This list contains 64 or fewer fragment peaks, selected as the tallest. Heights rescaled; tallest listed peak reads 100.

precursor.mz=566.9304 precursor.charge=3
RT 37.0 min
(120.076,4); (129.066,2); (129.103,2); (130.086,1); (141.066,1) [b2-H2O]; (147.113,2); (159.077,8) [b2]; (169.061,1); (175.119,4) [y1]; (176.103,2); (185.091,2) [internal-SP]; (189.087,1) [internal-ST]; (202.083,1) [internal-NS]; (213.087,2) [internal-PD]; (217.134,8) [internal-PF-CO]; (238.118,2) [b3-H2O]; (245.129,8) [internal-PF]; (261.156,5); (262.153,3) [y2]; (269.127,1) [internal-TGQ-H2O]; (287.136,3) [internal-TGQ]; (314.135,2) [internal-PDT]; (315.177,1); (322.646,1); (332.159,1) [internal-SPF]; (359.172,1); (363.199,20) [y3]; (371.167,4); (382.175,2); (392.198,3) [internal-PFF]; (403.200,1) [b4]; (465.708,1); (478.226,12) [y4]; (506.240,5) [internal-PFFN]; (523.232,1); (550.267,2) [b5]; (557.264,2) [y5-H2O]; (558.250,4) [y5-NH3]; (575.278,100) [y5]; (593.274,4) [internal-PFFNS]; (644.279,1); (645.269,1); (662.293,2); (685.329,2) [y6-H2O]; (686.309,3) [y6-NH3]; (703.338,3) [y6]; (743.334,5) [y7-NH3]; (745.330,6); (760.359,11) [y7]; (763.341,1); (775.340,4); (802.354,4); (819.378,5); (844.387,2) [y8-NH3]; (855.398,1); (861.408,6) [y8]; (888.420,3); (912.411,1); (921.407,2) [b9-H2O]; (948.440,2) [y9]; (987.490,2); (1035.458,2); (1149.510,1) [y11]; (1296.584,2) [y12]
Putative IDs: {"ASPFFNSSTGQPDTSR": "99%"}
Chemical formula: C72H107N21O27 | Calculated monoisotopic mass: 1697.7645 Da | Precursor mass error: +2.8 ppm | Explained intensity: 79% | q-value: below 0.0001 | Protein's organism: Sordaria macrospora | Neutral mass: 1697.769 Da | Order not shown by the fragments: A1-S2, P3-F4, N6-S7

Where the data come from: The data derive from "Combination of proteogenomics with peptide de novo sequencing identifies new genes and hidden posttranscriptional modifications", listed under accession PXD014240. The sample was prepared from Sordaria macrospora. The sample: strain: R19027 (wild type); genotype: wild type; genome: PRJNA391581; material: mycelium; time: 7 days; medium: BMM liquid medium; method: trypsin digestion, pH 8. Proteolysis: trypsin.